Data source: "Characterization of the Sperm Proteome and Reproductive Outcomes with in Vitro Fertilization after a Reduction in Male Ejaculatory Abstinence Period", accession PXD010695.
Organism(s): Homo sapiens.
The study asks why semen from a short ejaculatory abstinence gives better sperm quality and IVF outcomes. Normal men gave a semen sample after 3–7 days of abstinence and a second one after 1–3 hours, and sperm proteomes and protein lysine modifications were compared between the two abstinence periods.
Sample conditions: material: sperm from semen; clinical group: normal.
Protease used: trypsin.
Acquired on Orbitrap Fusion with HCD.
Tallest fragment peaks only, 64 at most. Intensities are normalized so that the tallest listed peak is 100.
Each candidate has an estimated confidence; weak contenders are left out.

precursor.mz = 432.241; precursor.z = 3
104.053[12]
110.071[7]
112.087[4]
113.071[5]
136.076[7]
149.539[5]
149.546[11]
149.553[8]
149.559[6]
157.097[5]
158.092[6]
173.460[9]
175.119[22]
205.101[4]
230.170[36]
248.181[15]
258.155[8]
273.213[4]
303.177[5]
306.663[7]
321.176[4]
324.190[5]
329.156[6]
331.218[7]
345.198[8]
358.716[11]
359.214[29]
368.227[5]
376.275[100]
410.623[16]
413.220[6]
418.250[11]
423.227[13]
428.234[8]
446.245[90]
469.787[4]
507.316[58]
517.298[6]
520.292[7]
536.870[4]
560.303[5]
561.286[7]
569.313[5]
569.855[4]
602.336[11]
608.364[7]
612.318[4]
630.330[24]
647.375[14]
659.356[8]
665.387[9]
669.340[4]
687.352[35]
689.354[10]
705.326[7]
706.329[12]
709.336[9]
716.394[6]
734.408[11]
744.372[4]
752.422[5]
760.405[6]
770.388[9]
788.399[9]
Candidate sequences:
#1 [+229.1629]-ESPSGTMK[+229.1629] - 99%
Molecular formula: C49[13C]8H97N11[15N]2O18S | Calculated mass: 1293.7004 Da | Share of listed intensity explained: 63% | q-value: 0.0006 | Neutral mass: 1293.701 Da | Residues the ladder does not order: none
Marked peaks:
| m/z | ion |
|---|---|
| 376.275 | y1 |
| 507.316 | y2 |
| 608.364 | y3 |
| 665.387 | y4 |
| 752.422 | y5 |
| 359.214 | b1 |
| 446.245 | b2 |
| 630.330 | b4 |
| 687.352 | b5 |
| 788.399 | b6 |
| 647.375 | y4-18 |
| 324.190 | y4-18(2+) |
| 734.408 | y5-18 |
| 428.234 | b2-18 |
| 612.318 | b4-18 |
| 669.340 | b5-18 |
| 770.388 | b6-18 |
| 331.218 | a1 |
| 418.250 | a2 |
| 602.336 | a4 |
| 659.356 | a5 |
| 760.405 | a6 |
| 104.053 | immonium M |
| 230.170 | whole tag |